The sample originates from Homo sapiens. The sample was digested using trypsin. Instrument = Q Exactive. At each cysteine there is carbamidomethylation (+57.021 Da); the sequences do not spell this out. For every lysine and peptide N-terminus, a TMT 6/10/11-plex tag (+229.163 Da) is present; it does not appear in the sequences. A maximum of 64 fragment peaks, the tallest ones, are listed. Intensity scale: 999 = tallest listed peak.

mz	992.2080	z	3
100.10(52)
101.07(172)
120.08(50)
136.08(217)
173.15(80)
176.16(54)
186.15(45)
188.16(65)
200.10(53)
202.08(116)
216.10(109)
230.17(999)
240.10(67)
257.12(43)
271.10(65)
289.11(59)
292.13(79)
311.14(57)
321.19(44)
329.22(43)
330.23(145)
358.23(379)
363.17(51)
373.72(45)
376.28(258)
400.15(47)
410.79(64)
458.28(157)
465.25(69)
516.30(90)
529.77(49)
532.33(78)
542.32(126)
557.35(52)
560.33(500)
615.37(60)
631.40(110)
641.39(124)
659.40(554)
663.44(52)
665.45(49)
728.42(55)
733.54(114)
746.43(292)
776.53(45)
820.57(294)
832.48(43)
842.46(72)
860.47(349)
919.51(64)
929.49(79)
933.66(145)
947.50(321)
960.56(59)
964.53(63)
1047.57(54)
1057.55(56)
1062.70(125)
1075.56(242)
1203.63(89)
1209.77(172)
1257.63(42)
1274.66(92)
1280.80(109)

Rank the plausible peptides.
QTTVSNSQQAYQEAFEISKK
Confidence in the match: confident

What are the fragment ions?
376.28 -> y1+ +K, 733.54 -> y2+ +K, 820.57 -> y3+ +S, 410.79 -> y3++, 933.66 -> y4+ +I, 1062.70 -> y5+ +E, 1209.77 -> y6+ +F, 1280.80 -> y7+ +A, 358.23 -> b1+ +Q, 560.33 -> b3+ +TT, 659.40 -> b4+ +V, 746.43 -> b5+ +S, 860.47 -> b6+ +N, 947.50 -> b7+ +S, 1075.56 -> b8+ +Q, 1203.63 -> b9+ +Q, 1274.66 -> b10+ +A, 542.32 -> b3-H2O+, 641.39 -> b4-H2O+, 728.42 -> b5-H2O+, 842.46 -> b6-H2O+, 929.49 -> b7-H2O+, 1057.55 -> b8-H2O+, 1257.63 -> b10-NH3+, 330.23 -> a1+, 532.33 -> a3+, 631.40 -> a4+, 832.48 -> a6+, 919.51 -> a7+, 1047.57 -> a8+, 200.10 -> internal-QA, 202.08 -> internal-SN, 216.10 -> internal-SQ, 257.12 -> internal-QQ, 271.10 -> internal-SNS-H2O, 289.11 -> internal-SNS, 292.13 -> internal-YQ, 363.17 -> internal-QAY, 101.07 -> immonium Q, 120.08 -> immonium F, 136.08 -> immonium Y, 230.17 -> cleaved tag

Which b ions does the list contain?
b1, b3, b4, b5, b6, b7, b8, b9 and b10.